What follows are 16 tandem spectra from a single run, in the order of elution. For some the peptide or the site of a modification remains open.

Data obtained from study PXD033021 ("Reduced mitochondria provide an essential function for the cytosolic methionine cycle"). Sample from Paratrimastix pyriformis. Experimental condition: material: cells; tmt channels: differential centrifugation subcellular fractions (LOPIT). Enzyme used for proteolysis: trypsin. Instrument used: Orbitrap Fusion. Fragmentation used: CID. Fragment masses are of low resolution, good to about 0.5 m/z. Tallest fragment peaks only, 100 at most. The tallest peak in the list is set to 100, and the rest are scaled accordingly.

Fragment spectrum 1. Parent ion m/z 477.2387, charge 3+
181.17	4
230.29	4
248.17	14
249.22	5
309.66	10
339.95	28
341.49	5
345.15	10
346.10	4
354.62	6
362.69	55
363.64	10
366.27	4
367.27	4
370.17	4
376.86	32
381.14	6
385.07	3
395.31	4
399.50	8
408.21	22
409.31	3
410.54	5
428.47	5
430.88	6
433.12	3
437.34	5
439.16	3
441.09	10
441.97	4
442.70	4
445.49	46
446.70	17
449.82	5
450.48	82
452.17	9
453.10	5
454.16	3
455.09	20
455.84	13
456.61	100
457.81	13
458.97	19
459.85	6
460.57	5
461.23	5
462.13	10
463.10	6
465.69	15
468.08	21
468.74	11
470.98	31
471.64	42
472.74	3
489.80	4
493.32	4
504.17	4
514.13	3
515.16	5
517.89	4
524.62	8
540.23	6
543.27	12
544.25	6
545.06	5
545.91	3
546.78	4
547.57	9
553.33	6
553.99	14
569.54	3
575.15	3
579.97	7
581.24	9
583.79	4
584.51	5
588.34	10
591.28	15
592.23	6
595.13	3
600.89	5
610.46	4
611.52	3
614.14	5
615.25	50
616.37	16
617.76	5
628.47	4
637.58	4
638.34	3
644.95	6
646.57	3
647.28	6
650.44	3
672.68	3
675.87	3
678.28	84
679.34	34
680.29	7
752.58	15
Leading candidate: [TMT6plex]-DAQAHPENYR, almost certain, 99%
Error: -0.4 ppm
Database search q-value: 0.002
Taxon: Paratrimastix pyriformis
Measured neutral mass: 1428.694 Da
Residues whose order the peaks leave open: A2-A4, N8-R10
Assignments: 452.17 = y3; 581.24 = y4; 678.28 = y5; 339.95 = y5^2; 408.21 = y6^2; 543.27 = y9^2; 362.69 = y9^3; 345.15 = b1; 615.25 = b4; 376.86 = b5^2; 471.64 = p-H2O^3; 616.37 = b4 isotope; 679.34 = y5 isotope

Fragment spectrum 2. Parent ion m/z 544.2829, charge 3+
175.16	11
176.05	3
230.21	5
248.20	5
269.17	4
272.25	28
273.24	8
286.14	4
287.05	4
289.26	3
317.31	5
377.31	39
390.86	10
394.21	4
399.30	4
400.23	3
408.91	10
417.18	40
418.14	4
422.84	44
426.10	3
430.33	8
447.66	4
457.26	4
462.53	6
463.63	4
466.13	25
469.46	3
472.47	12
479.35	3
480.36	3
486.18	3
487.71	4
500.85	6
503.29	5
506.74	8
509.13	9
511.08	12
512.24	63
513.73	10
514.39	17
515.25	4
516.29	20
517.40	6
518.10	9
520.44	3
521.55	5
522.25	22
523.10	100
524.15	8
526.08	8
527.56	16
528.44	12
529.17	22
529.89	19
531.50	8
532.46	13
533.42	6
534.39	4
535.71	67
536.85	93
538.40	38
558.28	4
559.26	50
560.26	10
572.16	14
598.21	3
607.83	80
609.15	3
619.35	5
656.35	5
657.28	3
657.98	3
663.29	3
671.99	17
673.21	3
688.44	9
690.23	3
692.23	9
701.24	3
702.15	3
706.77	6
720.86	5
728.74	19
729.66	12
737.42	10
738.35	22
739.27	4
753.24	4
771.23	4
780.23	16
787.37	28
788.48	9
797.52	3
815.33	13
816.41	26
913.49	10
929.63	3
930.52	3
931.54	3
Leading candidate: [TMT6plex]-SLEERPASDQNR, almost certain, 99%
Error: -0.3 ppm
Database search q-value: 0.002
Taxon: Paratrimastix pyriformis
Measured neutral mass: 1629.827 Da
Residues whose order the peaks leave open: none
Assignments: 175.16 = y1; 417.18 = y3; 532.46 = y4; 619.35 = y5; 690.23 = y6; 787.37 = y7; 472.47 = y8^2; 536.85 = y9^2; 317.31 = b1; 430.33 = b2; 559.26 = b3; 688.44 = b4; 422.84 = b5^2; 607.83 = b9^2; 671.99 = b10^2; 728.74 = b11^2; 816.41 = a5; 538.40 = p-H2O^3; 418.14 = y3 isotope; 533.42 = y4 isotope; 560.26 = b3 isotope; 788.48 = y7 isotope

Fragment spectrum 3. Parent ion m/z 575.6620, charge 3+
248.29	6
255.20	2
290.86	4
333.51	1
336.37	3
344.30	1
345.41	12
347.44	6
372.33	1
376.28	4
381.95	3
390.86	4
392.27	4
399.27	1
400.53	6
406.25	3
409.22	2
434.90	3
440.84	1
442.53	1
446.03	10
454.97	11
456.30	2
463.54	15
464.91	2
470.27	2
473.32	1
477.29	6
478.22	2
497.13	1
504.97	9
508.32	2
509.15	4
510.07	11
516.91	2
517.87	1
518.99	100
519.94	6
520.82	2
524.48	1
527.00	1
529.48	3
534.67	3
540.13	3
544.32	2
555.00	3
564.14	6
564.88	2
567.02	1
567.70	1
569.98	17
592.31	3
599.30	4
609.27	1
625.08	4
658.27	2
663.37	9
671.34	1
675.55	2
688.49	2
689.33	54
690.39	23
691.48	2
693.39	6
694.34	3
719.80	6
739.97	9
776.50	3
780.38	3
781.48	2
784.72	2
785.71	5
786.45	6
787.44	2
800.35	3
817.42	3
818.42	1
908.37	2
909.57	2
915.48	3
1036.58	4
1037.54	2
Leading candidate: [TMT6plex]-AAHALSQQPDTK[TMT6plex], almost certain, 99%
Error: +1.1 ppm
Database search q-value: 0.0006
Taxon: Paratrimastix pyriformis
Measured neutral mass: 1723.964 Da
Residues whose order the peaks leave open: A1-H3, A4-L5
Assignments: 376.28 = y1; 477.29 = y2; 592.31 = y3; 689.33 = y4; 345.41 = y4^2; 817.42 = y5; 509.15 = b3; 693.39 = b5; 780.38 = b6; 390.86 = b6^2; 908.37 = b7; 454.97 = b7^2; 1036.58 = b8; 518.99 = b8^2; 446.03 = b7-H2O^2 or y10-H2O^3; 569.98 = p-H2O^3; 478.22 = y2 isotope; 690.39 = y4 isotope; 694.34 = b5 isotope; 818.42 = y5 isotope; 1037.54 = b8 isotope

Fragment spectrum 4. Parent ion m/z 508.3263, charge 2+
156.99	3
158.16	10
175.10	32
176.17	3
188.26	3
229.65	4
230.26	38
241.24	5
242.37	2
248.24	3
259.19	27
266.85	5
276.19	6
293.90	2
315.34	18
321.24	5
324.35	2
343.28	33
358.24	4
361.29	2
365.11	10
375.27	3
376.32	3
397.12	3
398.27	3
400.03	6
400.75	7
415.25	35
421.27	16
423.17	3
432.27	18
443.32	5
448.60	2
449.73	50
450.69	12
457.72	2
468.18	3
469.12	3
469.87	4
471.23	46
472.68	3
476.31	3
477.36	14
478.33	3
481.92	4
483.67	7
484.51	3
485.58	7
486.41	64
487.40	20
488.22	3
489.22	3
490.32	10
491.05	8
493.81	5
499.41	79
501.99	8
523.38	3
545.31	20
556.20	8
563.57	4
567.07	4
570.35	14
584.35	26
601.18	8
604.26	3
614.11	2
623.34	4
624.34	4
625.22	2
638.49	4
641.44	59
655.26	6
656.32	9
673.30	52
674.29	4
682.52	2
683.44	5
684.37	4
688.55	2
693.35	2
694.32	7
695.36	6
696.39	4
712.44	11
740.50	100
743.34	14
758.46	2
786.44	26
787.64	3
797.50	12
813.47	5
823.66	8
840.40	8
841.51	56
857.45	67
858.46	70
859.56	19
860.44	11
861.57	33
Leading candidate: [TMT6plex]-LQIGVTR, almost certain, 99%
Error: -0.8 ppm
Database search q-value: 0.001
Taxon: Paratrimastix pyriformis
Measured neutral mass: 1014.638 Da
Residues whose order the peaks leave open: none
Assignments: 175.10 = y1; 276.19 = y2; 375.27 = y3; 432.27 = y4; 545.31 = y5; 673.30 = y6; 343.28 = b1; 471.23 = b2; 584.35 = b3; 641.44 = b4; 740.50 = b5; 841.51 = b6; 158.16 = y1-NH3; 259.19 = y2-NH3; 656.32 = y6-NH3; 623.34 = b4-H2O; 624.34 = b4-NH3; 315.34 = a1; 443.32 = a2; 712.44 = a5; 499.41 = p-H2O^2; 674.29 = y6 isotope

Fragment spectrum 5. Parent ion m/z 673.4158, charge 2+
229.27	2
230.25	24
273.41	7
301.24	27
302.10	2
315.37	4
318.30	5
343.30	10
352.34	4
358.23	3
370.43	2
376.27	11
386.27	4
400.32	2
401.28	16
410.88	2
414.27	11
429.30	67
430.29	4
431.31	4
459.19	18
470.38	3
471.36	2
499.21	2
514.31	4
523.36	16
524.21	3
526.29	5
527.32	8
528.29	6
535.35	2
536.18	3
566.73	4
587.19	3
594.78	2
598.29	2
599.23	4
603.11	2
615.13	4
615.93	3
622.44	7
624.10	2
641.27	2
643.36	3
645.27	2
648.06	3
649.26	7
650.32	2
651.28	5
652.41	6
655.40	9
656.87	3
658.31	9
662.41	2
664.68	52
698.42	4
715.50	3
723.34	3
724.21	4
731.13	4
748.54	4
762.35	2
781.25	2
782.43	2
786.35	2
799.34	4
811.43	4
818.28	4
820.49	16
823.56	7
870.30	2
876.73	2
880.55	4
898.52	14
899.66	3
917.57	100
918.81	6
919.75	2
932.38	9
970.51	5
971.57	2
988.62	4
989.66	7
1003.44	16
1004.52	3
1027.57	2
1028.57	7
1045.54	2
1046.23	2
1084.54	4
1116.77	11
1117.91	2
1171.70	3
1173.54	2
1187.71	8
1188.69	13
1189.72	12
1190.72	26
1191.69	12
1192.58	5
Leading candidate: [TMT6plex]-AQPPTVFK[TMT6plex], almost certain, 99%
Error: -0.1 ppm
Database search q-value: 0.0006
Taxon: Paratrimastix pyriformis
Measured neutral mass: 1344.817 Da
Residues whose order the peaks leave open: P4-T5
Assignments: 376.27 = y1; 523.36 = y2; 622.44 = y3; 820.49 = y5; 917.57 = y6; 459.19 = y6^2; 1045.54 = y7; 301.24 = b1; 429.30 = b2; 526.29 = b3; 823.56 = b6; 970.51 = b7; 358.23 = y1-H2O; 1028.57 = y7-NH3; 401.28 = a2; 664.68 = p-H2O^2; 430.29 = b2 isotope; 524.21 = y2 isotope; 971.57 = b7 isotope

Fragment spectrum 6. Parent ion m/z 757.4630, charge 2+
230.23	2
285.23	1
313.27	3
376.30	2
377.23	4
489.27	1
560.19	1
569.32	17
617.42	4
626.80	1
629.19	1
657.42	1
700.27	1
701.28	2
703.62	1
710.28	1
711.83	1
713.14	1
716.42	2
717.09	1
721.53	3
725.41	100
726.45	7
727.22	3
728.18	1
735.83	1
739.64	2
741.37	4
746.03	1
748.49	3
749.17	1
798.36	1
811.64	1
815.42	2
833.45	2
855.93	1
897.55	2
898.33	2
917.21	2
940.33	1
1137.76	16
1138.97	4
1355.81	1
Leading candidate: [TMT6plex]-M[Oxidation]PPQVVGALK[TMT6plex], almost certain, 99%
Error: +0.7 ppm
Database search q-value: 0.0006
Taxon: Paratrimastix pyriformis
Measured neutral mass: 1512.911 Da
Residues whose order the peaks leave open: P2-V5, G7-L9
Assignments: 376.30 = y1; 617.42 = y4; 716.42 = y5; 1137.76 = y9; 569.32 = y9^2; 377.23 = b1; 897.55 = b6; 748.49 = p-H2O^2

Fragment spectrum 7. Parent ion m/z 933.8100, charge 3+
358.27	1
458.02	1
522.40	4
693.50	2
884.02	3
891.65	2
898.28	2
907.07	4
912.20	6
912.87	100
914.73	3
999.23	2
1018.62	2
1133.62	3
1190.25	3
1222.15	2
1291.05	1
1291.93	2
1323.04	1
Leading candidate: [TMT6plex]-QLGM[Oxidation]ETLPGLEVQDEQQETRPR, about even, 60%; else something unlisted, about even, 40%
Measured neutral mass: 2798.408 Da
Assignments: 914.73 = y7; 522.40 = y8^2; 891.65 = y15^2; 358.27 = b1; 1018.62 = b7

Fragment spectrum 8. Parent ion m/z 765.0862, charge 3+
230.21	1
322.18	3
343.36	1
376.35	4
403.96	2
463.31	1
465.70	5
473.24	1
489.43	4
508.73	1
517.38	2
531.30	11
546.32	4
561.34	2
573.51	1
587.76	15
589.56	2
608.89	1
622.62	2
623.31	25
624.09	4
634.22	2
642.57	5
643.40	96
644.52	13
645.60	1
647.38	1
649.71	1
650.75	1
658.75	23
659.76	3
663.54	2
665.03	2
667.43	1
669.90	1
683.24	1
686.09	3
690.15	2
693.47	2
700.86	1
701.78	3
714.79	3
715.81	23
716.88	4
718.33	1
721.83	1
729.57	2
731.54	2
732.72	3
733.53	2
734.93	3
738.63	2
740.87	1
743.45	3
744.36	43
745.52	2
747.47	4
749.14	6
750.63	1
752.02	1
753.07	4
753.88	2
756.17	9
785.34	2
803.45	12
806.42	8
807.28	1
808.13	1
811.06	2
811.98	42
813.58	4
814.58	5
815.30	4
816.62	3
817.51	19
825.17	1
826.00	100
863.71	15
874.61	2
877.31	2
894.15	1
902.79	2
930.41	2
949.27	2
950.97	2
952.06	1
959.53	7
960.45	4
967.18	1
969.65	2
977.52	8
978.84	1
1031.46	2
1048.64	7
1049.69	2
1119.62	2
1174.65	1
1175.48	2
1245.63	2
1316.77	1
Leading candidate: [TMT6plex]-IYTHGEMLAANGYPGLK[TMT6plex], almost certain, 99%
Error: +1.1 ppm
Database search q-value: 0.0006
Taxon: Paratrimastix pyriformis
Measured neutral mass: 2292.237 Da
Residues whose order the peaks leave open: I1-E6, G15-L16
Assignments: 376.35 = y1; 546.32 = y3; 643.40 = y4; 322.18 = y4^2; 806.42 = y5; 977.52 = y7; 1048.64 = y8; 1119.62 = y9; 465.70 = b6^2; 531.30 = b7^2; 587.76 = b8^2; 623.31 = b9^2; 658.75 = b10^2; 715.81 = b11^2; 826.00 = b13^2; 874.61 = b14^2; 744.36 = b4 or b12^2; 644.52 = y4 isotope; 807.28 = y5 isotope; 1049.69 = y8 isotope

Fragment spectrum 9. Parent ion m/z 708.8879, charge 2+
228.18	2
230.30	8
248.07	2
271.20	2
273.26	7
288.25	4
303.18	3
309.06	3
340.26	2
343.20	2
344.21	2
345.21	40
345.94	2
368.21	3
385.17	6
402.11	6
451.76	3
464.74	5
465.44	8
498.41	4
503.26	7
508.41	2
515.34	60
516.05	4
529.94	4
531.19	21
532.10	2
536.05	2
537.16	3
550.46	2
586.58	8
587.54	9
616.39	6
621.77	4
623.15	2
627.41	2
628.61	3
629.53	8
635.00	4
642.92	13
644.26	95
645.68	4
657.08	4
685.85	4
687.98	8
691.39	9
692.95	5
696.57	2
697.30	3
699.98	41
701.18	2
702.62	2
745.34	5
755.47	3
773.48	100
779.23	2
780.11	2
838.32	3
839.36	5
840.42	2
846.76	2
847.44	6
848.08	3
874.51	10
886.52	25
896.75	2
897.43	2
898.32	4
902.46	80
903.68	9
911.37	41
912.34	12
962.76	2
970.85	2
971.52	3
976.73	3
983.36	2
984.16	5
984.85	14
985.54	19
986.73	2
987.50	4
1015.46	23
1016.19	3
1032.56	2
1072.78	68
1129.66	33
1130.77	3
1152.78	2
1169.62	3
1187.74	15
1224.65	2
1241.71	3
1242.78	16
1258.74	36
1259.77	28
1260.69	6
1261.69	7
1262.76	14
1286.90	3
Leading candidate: [TMT6plex]-DWLEEINIR, almost certain, 99%
Error: +0.1 ppm
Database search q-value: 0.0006
Taxon: Paratrimastix pyriformis
Measured neutral mass: 1415.761 Da
Residues whose order the peaks leave open: none
Assignments: 288.25 = y2; 515.34 = y4; 773.48 = y6; 886.52 = y7; 1072.78 = y8; 345.21 = b1; 531.19 = b2; 902.46 = b5; 1015.46 = b6; 1129.66 = b7; 1242.78 = b8; 271.20 = y2-NH3; 385.17 = y3-NH3; 498.41 = y4-NH3; 1224.65 = b8-H2O; 503.26 = a2; 616.39 = a3; 874.51 = a5; 644.26 = y5 or b3; 699.98 = p-H2O^2; 532.10 = b2 isotope; 1130.77 = b7 isotope

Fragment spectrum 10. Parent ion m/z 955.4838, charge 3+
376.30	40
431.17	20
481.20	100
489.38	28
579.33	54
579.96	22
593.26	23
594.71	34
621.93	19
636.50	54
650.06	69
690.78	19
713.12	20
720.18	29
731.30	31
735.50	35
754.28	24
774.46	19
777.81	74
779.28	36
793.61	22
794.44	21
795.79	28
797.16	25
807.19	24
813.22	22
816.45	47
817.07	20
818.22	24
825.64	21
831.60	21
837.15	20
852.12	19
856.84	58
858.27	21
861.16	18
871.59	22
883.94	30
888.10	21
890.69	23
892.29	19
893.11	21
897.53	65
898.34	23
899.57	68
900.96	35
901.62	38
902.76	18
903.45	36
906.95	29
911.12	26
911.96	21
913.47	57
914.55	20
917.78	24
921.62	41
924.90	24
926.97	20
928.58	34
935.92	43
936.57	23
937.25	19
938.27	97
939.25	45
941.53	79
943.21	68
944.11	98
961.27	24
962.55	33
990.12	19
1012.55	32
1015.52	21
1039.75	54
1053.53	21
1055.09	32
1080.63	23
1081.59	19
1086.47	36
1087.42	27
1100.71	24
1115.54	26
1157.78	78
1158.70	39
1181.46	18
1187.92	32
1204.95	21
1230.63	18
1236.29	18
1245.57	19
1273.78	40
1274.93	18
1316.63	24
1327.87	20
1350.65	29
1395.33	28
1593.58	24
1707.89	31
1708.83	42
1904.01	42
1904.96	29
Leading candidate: [TMT6plex]-ELGPEAMETEEFDPVPEVM[Oxidation]IK[TMT6plex], almost certain, 99%
Error: +0.7 ppm
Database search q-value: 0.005
Taxon: Paratrimastix pyriformis
Measured neutral mass: 2863.430 Da
Residues whose order the peaks leave open: E1-E8, T9-E10, E11-F12, P14-V15, P16-E17
Assignments: 376.30 = y1; 489.38 = y2; 636.50 = y3; 735.50 = y4; 1157.78 = y8; 1086.47 = b8; 1316.63 = b10; 797.16 = b12^2; 1707.89 = b13; 1904.01 = b15; 650.06 = b10-H2O^2; 1236.29 = b20-H2O^2; 1087.42 = b8 isotope; 1158.70 = y8 isotope; 1904.96 = b15 isotope

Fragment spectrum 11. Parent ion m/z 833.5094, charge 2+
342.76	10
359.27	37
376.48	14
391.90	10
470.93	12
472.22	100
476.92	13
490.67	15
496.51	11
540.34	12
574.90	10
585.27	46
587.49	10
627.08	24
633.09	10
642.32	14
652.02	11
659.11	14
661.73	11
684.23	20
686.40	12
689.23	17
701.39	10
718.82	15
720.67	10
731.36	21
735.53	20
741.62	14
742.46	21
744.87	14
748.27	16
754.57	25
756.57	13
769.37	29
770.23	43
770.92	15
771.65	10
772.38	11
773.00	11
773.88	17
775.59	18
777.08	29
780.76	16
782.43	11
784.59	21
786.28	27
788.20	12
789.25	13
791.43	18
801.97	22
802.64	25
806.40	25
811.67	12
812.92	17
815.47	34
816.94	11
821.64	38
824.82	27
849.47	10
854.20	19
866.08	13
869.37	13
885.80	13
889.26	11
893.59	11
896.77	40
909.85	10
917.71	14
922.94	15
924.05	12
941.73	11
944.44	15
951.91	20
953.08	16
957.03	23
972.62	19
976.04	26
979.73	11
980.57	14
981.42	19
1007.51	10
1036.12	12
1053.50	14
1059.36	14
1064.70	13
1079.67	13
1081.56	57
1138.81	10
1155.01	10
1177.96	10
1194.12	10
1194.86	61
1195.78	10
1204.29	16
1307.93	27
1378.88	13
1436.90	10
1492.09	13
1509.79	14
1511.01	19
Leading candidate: [TMT6plex]-ELLGQPLVDALIR, almost certain, 99%
Error: +0.9 ppm
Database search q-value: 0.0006
Taxon: Paratrimastix pyriformis
Measured neutral mass: 1665.004 Da
Residues whose order the peaks leave open: P6-L7, D9-L11
Assignments: 587.49 = y5; 686.40 = y6; 896.77 = y8; 1081.56 = y10; 1194.86 = y11; 1307.93 = y12; 359.27 = b1; 585.27 = b3; 642.32 = b4; 770.23 = b5; 980.57 = b7; 1079.67 = b8; 1378.88 = b11; 1492.09 = b12; 849.47 = b6-H2O; 742.46 = a5; 472.22 = y4 or b2; 824.82 = p-H2O^2; 1195.78 = y11 isotope

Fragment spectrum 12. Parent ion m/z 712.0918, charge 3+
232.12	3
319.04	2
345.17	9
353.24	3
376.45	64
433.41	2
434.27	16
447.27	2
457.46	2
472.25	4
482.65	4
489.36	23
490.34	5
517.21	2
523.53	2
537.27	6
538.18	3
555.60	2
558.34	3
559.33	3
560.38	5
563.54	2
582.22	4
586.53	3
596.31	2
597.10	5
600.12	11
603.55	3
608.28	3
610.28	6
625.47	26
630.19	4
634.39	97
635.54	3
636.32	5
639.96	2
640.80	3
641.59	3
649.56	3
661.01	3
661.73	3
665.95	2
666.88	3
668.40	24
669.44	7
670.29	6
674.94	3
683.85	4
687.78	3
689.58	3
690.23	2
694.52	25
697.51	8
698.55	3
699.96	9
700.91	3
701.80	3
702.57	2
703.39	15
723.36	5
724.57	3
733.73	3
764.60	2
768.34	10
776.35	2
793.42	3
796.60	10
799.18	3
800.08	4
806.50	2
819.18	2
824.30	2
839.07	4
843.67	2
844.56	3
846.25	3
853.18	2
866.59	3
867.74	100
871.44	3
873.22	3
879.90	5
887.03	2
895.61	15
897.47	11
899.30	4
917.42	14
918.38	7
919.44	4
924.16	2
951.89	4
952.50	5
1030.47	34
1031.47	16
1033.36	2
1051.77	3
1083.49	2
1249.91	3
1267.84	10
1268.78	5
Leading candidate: [TMT6plex]-NITPLVPSWTQPIIIGR, almost certain, 99%
Error: +1.1 ppm
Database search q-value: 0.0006
Taxon: Paratrimastix pyriformis
Measured neutral mass: 2133.254 Da
Residues whose order the peaks leave open: N1-T3, P4-L5, P7-S8, P12-I14, G16-R17
Assignments: 232.12 = y2; 345.17 = y3; 668.40 = y6; 796.60 = y7; 897.47 = y8; 1083.49 = y9; 1267.84 = y11; 634.39 = y11^2; 558.34 = b3; 768.34 = b5; 867.74 = b6; 434.27 = b6^2; 895.61 = b14^2; 625.47 = y11-H2O^2; 669.44 = y6 isotope; 1268.78 = y11 isotope

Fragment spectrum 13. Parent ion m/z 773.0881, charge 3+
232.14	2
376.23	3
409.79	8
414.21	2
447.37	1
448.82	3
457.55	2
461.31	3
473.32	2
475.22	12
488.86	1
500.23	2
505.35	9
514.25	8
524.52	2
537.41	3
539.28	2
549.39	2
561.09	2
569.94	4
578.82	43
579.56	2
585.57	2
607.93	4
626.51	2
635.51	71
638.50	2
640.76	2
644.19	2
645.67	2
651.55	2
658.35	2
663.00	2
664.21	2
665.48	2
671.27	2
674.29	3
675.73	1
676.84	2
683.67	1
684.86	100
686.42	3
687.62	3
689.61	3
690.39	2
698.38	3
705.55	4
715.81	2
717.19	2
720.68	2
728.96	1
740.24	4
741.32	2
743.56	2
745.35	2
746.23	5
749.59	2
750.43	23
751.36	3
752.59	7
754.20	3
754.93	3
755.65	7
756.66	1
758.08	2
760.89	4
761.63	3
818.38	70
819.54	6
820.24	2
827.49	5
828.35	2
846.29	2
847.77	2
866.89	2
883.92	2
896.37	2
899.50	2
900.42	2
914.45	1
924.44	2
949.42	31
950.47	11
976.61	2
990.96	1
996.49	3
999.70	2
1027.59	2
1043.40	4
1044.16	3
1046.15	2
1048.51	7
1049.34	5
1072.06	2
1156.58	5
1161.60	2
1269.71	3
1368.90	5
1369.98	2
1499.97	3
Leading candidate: [TMT6plex]-LNQLESLELVMPIM[Oxidation]QTGR, almost certain, 99%
Error: +1.7 ppm
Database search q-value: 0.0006
Taxon: Paratrimastix pyriformis
Measured neutral mass: 2316.242 Da
Residues whose order the peaks leave open: L1-L4, S6-L7, P12-M14, Q15-R18
Assignments: 461.31 = y4; 818.38 = y7; 409.79 = y7^2; 949.42 = y8; 475.22 = y8^2; 1048.51 = y9; 1161.60 = y10; 698.38 = b4; 827.49 = b5; 514.25 = b7^2; 1156.58 = b8; 578.82 = b8^2; 1269.71 = b9; 635.51 = b9^2; 1368.90 = b10; 684.86 = b10^2; 750.43 = b11^2; 896.37 = b6-H2O; 505.35 = b7-H2O^2; 819.54 = y7 isotope; 828.35 = b5 isotope; 950.47 = y8 isotope; 1049.34 = y9 isotope; 1369.98 = b10 isotope

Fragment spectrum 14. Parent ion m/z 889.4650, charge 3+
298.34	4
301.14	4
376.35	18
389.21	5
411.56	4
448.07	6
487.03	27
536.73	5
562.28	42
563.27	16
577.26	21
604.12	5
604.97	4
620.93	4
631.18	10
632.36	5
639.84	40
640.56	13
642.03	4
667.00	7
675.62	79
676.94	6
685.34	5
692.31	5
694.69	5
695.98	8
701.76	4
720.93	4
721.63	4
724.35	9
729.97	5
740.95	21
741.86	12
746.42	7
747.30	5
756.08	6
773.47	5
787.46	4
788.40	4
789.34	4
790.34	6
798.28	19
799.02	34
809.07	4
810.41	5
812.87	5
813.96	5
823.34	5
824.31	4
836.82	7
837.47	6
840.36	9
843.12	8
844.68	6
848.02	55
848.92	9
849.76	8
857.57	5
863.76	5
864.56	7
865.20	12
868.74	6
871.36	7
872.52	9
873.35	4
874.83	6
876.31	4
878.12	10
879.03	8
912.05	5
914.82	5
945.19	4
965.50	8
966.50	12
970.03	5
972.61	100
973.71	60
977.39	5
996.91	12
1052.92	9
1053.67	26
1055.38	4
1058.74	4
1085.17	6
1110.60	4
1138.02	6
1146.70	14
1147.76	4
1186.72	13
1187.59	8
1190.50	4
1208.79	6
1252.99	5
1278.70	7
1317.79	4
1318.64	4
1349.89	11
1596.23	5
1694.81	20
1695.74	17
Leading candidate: [TMT6plex]-AIYDMAANQAAMDVPEAIWK[TMT6plex], almost certain, 99%
Error: +3.1 ppm
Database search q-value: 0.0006
Taxon: Paratrimastix pyriformis
Measured neutral mass: 2665.373 Da
Residues whose order the peaks leave open: I2-Y3, N8-A10, P15-E16
Assignments: 376.35 = y1; 562.28 = y2; 746.42 = y4; 972.61 = y6; 487.03 = y6^2; 1186.72 = y8; 1317.79 = y9; 301.14 = b1; 577.26 = b3; 692.31 = b4; 823.34 = b5; 965.50 = b7; 1278.70 = b10; 639.84 = b10^2; 1349.89 = b11; 740.95 = b12^2; 798.28 = b13^2; 1694.81 = b14; 848.02 = b14^2; 996.91 = b17^2; 1052.92 = b18^2; 857.57 = y5-H2O; 878.12 = y14-H2O^2; 631.18 = b10-H2O^2; 675.62 = y3 or b11^2; 563.27 = y2 isotope; 973.71 = y6 isotope; 1187.59 = y8 isotope; 1318.64 = y9 isotope; 1695.74 = b14 isotope

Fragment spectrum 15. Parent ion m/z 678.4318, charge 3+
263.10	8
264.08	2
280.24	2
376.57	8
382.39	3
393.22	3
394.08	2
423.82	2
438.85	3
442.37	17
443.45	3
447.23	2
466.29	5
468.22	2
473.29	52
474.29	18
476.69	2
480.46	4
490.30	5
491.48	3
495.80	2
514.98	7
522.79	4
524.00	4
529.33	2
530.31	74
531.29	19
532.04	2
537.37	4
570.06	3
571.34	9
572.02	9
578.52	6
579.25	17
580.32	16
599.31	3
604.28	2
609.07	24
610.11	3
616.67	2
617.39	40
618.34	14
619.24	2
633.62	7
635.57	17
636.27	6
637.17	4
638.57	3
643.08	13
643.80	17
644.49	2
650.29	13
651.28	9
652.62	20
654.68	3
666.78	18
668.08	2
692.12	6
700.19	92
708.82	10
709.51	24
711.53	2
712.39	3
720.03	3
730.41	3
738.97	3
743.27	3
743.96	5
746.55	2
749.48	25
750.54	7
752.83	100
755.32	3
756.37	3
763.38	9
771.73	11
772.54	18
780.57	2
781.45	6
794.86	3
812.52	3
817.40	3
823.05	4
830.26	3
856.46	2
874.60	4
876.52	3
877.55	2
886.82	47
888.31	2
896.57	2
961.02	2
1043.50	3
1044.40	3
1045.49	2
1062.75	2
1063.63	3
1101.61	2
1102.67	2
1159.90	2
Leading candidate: [TMT6plex]-VIPPIPLSLGSLSGPK[TMT6plex], almost certain, 99%
Error: +1.7 ppm
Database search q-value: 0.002
Taxon: Paratrimastix pyriformis
Measured neutral mass: 2032.274 Da
Residues whose order the peaks leave open: V1-I2, P3-I5, P6-L9, P15-K16
Assignments: 473.29 = y2; 530.31 = y3; 617.39 = y4; 730.41 = y5; 817.40 = y6; 874.60 = y7; 643.08 = y11^2; 442.37 = b2; 749.48 = b5; 609.07 = b10^2; 652.62 = b11^2; 708.82 = b12^2; 752.83 = b13^2; 599.31 = y4-H2O; 712.39 = y5-H2O; 856.46 = y7-H2O; 571.34 = b9-H2O^2; 700.19 = b12-H2O^2; 443.45 = b2 isotope; 474.29 = y2 isotope; 531.29 = y3 isotope; 618.34 = y4 isotope; 750.54 = b5 isotope

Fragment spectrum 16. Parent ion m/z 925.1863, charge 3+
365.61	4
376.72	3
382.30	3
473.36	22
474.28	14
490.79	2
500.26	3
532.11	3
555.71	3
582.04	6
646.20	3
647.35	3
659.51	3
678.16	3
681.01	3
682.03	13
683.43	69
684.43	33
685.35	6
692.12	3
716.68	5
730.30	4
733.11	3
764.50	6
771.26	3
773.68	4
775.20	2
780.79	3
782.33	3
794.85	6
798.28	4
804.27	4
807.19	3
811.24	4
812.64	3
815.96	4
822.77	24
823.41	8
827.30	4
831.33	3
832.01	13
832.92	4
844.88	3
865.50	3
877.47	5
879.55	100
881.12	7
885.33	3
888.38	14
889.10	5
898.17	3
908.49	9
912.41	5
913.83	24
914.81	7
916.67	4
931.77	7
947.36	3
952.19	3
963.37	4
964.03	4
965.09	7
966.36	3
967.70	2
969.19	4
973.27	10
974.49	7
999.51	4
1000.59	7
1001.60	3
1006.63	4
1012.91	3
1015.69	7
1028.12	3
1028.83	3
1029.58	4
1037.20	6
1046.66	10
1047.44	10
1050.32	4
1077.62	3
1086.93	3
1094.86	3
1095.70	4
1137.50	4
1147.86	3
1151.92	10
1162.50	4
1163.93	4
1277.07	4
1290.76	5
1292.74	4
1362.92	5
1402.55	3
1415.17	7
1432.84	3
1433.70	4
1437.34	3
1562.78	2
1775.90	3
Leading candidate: [TMT6plex]-VDTIDELFQAAQTLSTQPLPK[TMT6plex], almost certain, 99%
Error: +2.0 ppm
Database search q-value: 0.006
Taxon: Paratrimastix pyriformis
Measured neutral mass: 2772.537 Da
Residues whose order the peaks leave open: V1-L7, Q12-L14, S15-Q17, P18-L19, P20-K21
Assignments: 473.36 = y2; 683.43 = y4; 999.51 = y7; 1015.69 = b7; 1162.50 = b8; 1290.76 = b9; 1432.84 = b11; 888.38 = b14^2; 822.77 = b13-H2O^2; 973.27 = b16-H2O^2; 684.43 = y4 isotope